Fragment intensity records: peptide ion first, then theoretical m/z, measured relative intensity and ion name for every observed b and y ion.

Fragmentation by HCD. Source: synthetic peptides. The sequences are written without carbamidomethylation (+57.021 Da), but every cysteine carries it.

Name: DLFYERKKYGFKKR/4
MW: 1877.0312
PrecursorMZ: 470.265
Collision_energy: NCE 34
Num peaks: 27
152.11 1 y2^2+
175.12 18 y1
216.16 1 y3^2+
229.12 13 b2
289.69 2 y4^2+
303.21 5 y2
318.20 6 y5^2+
376.19 1 b3
399.73 9 y6^2+
404.26 5 y9^3+
431.31 5 y3
447.27 6 y10^3+
463.78 3 y7^2+
501.62 42 y11^3+
527.83 1 y8^2+
550.65 100 y12^3+
578.38 2 y4
588.34 2 y13^3+
605.88 2 y9^2+
635.40 7 y5
670.40 8 y10^2+
724.37 2 b11^2+
751.93 9 y11^2+
798.46 5 y6
825.47 1 y12^2+
852.47 2 b13^2+
926.56 1 y7

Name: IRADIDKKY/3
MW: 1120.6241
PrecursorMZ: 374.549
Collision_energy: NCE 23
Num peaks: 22
182.08 7 y1
219.64 17 y3^2+
228.63 7 b4^2+
270.19 2 b2
277.15 7 y4^2+
285.17 1 b5^2+
310.18 8 y2
333.69 78 y5^2+
341.23 1 b3
342.69 2 b6^2+
391.21 1 y6^2+
426.73 2 y7^2+
438.27 13 y3
456.26 100 b4
470.78 18 b8^2+
504.78 8 y8^2+
553.30 27 y4
569.34 8 b5
666.38 2 y5
684.37 22 b6
781.41 1 y6
812.46 5 b7

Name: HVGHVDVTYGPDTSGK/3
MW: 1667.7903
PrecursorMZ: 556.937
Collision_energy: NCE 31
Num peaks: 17
147.11 27 y1
216.11 5 b4^2+
237.13 8 b2
302.65 5 y6^2+
323.16 100 b6^2+
372.69 28 b7^2+
392.21 11 y4
423.22 23 b8^2+
431.21 21 b4
463.22 6 y9^2+
530.28 13 b5
533.26 9 b10^2+
604.29 24 y6
645.31 24 b6
661.32 53 y7
824.38 29 y8
925.43 19 y9

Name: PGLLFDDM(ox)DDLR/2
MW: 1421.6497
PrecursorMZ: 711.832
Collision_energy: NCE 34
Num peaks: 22
155.08 73 b2
175.12 11 y1
268.17 100 b3
288.20 69 y2
381.25 18 b4
403.23 12 y3
518.26 3 y4
521.71 2 y8^2+
528.32 4 b5
578.25 1 y9^2+
634.79 1 y10^2+
643.34 5 b6
665.29 8 y5
758.37 2 b7
780.32 10 y6
895.35 18 y7
1020.43 1 b9
1042.41 31 y8
1135.46 3 b10
1155.50 13 y9
1268.58 3 y10
1325.60 7 y11

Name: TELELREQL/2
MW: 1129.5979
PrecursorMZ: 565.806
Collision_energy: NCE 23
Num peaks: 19
132.10 4 y1
231.10 84 b2
260.16 3 y2
344.18 16 b3
389.20 1 y3
436.23 1 b7^2+
450.76 16 y7^2+
473.22 13 b4
500.26 18 b8^2+
515.28 2 y8^2+
545.30 16 y4
586.31 3 b5
658.39 32 y5
742.41 8 b6
787.43 47 y6
871.45 8 b7
900.51 100 y7
999.51 6 b8
1029.56 3 y8

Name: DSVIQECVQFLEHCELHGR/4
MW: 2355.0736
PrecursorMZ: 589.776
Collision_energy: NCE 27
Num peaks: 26
175.12 10 y1
203.07 39 b2
232.14 11 y2
241.65 4 y4^2+
302.13 57 b3
369.20 38 y3
415.22 21 b4
433.21 5 y10^3+
454.71 13 y7^2+
482.28 31 y4
519.23 20 y8^2+
543.28 9 b5
562.26 28 y13^3+
575.77 33 y9^2+
605.28 19 y14^3+
647.96 50 y15^3+
649.31 95 y10^2+
672.32 8 b6
685.66 60 y16^3+
713.34 59 y11^2+
718.68 6 y17^3+
771.36 8 y6
842.89 45 y13^2+
907.41 100 y14^2+
908.42 62 y7
971.44 23 y15^2+

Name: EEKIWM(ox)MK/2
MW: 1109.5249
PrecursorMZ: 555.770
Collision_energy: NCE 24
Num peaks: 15
147.11 16 y1
259.09 11 b2
278.15 15 y2
387.19 6 b3
417.20 1 b6^2+
425.19 21 y3
426.73 66 y6^2+
491.25 46 y7^2+
500.27 18 b4
611.27 100 y4
686.35 2 b5
724.35 62 y5
833.39 3 b6
852.45 27 y6
964.43 6 b7

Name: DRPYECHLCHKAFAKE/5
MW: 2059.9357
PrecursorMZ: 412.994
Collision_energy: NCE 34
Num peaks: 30
136.57 3 b2^2+
148.06 83 y1
272.14 100 b2
276.16 42 y2
320.13 1 b7^3+
331.15 1 b5^2+
347.19 26 y3
347.20 26 y6^2+
369.19 34 b3
414.21 8 y10^3+
415.73 7 y7^2+
467.56 15 y11^3+
479.70 1 b7^2+
495.74 10 y8^2+
499.56 3 b11^3+
510.57 6 y12^3+
532.25 25 b4
536.24 1 b8^2+
552.29 9 y9^2+
564.93 4 y13^3+
565.30 15 y5
597.28 1 y14^3+
620.82 9 y10^2+
661.29 3 b5
693.39 5 y6
700.83 4 y11^2+
765.35 2 y12^2+
821.32 2 b6
830.45 3 y7
990.48 2 y8

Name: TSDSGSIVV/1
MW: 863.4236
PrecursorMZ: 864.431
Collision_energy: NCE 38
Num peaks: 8
118.09 4 y1
189.09 80 b2
217.15 42 y2
304.11 100 b3
391.15 54 b4
448.17 29 b5
535.20 40 b6
648.28 11 b7